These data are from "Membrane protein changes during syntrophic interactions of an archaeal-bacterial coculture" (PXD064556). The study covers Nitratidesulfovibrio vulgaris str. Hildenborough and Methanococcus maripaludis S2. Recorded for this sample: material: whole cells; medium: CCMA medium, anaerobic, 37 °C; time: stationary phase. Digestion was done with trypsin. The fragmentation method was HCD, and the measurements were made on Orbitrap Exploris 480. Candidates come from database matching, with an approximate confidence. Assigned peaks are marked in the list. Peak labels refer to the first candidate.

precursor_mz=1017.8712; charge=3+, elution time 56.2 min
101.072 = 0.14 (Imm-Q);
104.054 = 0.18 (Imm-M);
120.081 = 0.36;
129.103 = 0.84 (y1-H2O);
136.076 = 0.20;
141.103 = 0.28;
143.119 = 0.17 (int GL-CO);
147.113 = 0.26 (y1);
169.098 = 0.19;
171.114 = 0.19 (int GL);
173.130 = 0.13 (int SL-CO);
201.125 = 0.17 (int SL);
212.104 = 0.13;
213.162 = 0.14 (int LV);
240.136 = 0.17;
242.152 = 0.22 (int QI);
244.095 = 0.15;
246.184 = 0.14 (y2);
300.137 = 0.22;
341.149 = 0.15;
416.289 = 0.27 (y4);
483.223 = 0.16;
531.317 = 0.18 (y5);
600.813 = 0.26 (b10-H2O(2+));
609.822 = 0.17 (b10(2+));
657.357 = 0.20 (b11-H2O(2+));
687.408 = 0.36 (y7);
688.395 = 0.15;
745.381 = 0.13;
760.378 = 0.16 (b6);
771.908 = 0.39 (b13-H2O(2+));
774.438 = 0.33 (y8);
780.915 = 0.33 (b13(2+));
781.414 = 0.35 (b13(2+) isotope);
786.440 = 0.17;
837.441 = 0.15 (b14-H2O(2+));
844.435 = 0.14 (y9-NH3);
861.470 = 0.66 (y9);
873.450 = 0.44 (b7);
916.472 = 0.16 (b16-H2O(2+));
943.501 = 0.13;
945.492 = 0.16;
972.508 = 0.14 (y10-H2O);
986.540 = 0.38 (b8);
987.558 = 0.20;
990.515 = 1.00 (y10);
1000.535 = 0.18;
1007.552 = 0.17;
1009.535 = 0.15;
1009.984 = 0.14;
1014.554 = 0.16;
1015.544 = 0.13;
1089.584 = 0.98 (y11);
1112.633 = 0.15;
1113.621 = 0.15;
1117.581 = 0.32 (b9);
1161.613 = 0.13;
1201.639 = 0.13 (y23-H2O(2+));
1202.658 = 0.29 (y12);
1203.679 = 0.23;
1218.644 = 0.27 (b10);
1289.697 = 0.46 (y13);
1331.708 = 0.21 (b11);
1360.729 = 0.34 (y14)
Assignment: KM(+15.99)VEQQILMTLQTMASLVESSGVDGLVK (tentative, 50%); KM(+15.99)VEQQILMTLQTMASIVESSGVDGLVK (tentative, 50%)
These differ only by I and L, which have the same mass.
Neutral mass: 3050.592 Da